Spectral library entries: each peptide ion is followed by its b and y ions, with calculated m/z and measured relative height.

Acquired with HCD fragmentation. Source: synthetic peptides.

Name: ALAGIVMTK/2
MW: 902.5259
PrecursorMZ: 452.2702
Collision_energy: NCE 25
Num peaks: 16
147.113 4 y1
185.128 40 b2
248.160 4 y2
256.166 5 b3
296.180 1 y5++
313.187 2 b4
360.210 3 y7++
379.201 6 y3
416.752 3 y8++
426.271 1 b5
478.269 9 y4
525.340 1 b6
591.353 4 y5
648.375 27 y6
719.412 100 y7
832.496 2 y8

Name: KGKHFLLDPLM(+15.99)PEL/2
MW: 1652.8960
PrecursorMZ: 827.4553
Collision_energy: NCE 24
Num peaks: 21
261.145 2 y2
314.219 4 b3
358.197 100 y3
451.278 1 b4
505.233 11 y4
575.343 4 b10++
598.346 4 b5
648.860 39 b11++
697.387 5 b12++
711.430 4 b6
715.370 35 y6
761.908 28 b13++
763.408 5 y13++
824.514 11 b7
830.396 6 y7
939.541 50 b8
943.480 1 y8
1056.565 2 y9
1149.678 11 b10
1296.713 70 b11
1340.692 2 y11

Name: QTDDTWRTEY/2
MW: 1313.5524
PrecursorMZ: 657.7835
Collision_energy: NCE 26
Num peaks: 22
182.081 69 y1
230.114 30 b2
311.124 5 y2
345.140 4 b3
377.680 2 y5++
412.171 12 y3
428.203 3 y6++
460.167 6 b4
485.717 4 y7++
502.725 2 b8++
561.215 3 b5
567.247 30 b9++
568.273 72 y4
593.754 2 y9++
754.352 89 y5
855.400 69 y6
903.396 9 b7
970.427 45 y7
1004.443 4 b8
1085.453 100 y8
1133.486 8 b9
1186.501 30 y9

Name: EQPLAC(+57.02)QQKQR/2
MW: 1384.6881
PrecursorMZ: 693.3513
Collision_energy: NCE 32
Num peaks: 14
175.119 8 y1
258.108 15 b2
303.178 6 y2
355.161 3 b3
431.272 5 y3
459.732 7 y7++
516.274 5 y8++
559.331 3 y4
564.801 100 y9++
687.390 5 y5
847.420 15 y6
918.457 23 y7
1031.542 9 y8
1128.594 48 y9

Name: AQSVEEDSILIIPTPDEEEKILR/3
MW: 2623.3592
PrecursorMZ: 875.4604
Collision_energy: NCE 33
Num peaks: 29
175.119 6 y1
200.103 20 b2
287.135 26 b3
288.203 3 y2
386.203 7 b4
458.759 2 y7++
515.246 4 b5
516.272 1 y8++
529.382 5 y4
564.798 55 y9++
615.322 12 y10++
644.289 3 b6
658.425 3 y5
663.849 31 y11++
720.391 16 y12++
759.316 4 b7
787.467 4 y6
846.348 4 b8
916.510 10 y7
959.432 4 b9
1031.537 3 y8
1072.516 6 b10
1128.589 30 y9
1185.600 3 b11
1229.637 8 y10
1326.690 100 y11
1439.774 19 y12
1552.858 8 y13
1665.942 3 y14

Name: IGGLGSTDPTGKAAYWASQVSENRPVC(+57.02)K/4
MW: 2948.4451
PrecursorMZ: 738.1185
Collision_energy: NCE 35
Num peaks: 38
136.075 50 imm Y
147.113 18 y1
171.113 76 b2
228.134 99 b3
307.143 32 y2
330.187 4 y5++
341.218 5 b4
387.208 5 y6++
495.245 9 y8++
503.265 24 y4
544.779 8 y9++
608.809 6 y10++
652.325 19 y11++
659.366 6 y5
684.342 5 y18+++
687.843 12 y12++
695.354 4 b15++
701.346 6 b8
750.376 11 y20+++
773.409 33 y6
780.883 4 y13++
862.415 11 y14++
867.428 6 b18++
870.419 9 y24+++
897.933 4 y15++
902.451 19 y7
989.483 100 y8
997.499 12 y17++
1026.010 5 y18++
1076.534 6 y19++
1088.552 55 y9
1125.060 11 y20++
1182.574 5 y21++
1216.610 22 y10
1276.614 8 y23++
1303.642 31 y11
1374.679 25 y12
1560.759 10 y13

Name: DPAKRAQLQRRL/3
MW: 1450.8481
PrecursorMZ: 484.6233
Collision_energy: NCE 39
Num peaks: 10
132.102 31 y1
213.087 47 b2
284.124 20 b3
286.685 15 y4++
288.203 40 y2
343.227 16 y5++
442.775 88 y7++
520.825 51 y8++
584.873 49 y9++
620.391 100 y10++